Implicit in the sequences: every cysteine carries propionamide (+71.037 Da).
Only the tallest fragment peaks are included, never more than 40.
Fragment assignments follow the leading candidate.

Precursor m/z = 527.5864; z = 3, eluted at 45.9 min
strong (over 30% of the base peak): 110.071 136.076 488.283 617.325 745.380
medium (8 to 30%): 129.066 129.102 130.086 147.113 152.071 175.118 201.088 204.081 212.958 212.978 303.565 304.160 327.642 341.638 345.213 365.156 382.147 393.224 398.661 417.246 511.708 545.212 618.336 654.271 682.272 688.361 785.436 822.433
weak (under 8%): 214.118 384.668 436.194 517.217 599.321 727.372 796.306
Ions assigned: 147.11 is y1+; 345.21 is y3+; 785.44 is y7+; 393.22 is y7++; 382.15 is b3+; 545.21 is b4+; 682.27 is b5+; 341.64 is b5++; 796.31 is b6+; 398.66 is b6++; 511.71 is b8++; 129.10 is y1-H2O+; 130.09 is y1-NH3+; 517.22 is a4+; 110.07 is Imm-H; 136.08 is Imm-Y
Peptide matches:
#1 HN(-nh3)FYHNPELTPTK - 70%
Neutral mass: 1579.737 Da

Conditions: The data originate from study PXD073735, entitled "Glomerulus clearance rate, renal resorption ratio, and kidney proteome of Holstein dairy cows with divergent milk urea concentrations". Sample species: Bos taurus. Sample details: strain: German Holstein; material: kidney cortex and medulla; medium: total mixed ration, 15% crude protein. Cleavage enzyme: trypsin. Instrument used: Q Exactive HF.